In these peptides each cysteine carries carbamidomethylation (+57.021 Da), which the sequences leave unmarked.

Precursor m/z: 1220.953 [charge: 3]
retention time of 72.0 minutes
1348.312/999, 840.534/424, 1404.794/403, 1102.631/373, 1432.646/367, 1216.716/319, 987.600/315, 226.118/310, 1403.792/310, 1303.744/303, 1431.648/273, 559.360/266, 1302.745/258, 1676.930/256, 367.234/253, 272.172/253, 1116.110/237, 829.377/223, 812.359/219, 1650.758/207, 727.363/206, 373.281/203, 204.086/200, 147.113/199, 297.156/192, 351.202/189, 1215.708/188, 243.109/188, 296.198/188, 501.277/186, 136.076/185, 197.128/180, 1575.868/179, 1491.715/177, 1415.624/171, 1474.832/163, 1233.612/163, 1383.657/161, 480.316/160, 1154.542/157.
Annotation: Y immonium (136.076) | y1 (147.113) | internal PQ (226.118) | b2 (243.109) | internal PQA (297.156) | y3 (373.281) | y4 (559.360) | b8-17 (812.359) | b8 (829.377) | y7 (840.534) | y8 (987.600) | y9 (1102.631) | b11 (1154.542) | y10 (1215.708) | y11 (1302.745) | y11 iso1 (1303.744) | y12 (1403.792) | y12 iso1 (1404.794) | b13 (1431.648) | b13 iso1 (1432.646) | y13 (1474.832) | y14 (1575.868) | y15 (1676.930)
Best candidate: QNIGQNSSPDIYNPQAGSITTATSLDFPALWLLK
Probability correct: 90%
PTMs: none | Theoretical neutral mass: 3659.8471 Da | Protein's organism: Glycine max | Observed mass: 3659.837 Da

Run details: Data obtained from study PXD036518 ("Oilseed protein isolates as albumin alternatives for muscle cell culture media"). Sample conditions: organism: Glycine max; material: soybean protein isolate; extract: alkaline extraction, acid precipitation, soluble at pH 7.2, ultrafiltration 3 kDa. Digestion enzyme: trypsin. Mass spectrometer: Orbitrap Exploris 480. Fragmentation method: HCD.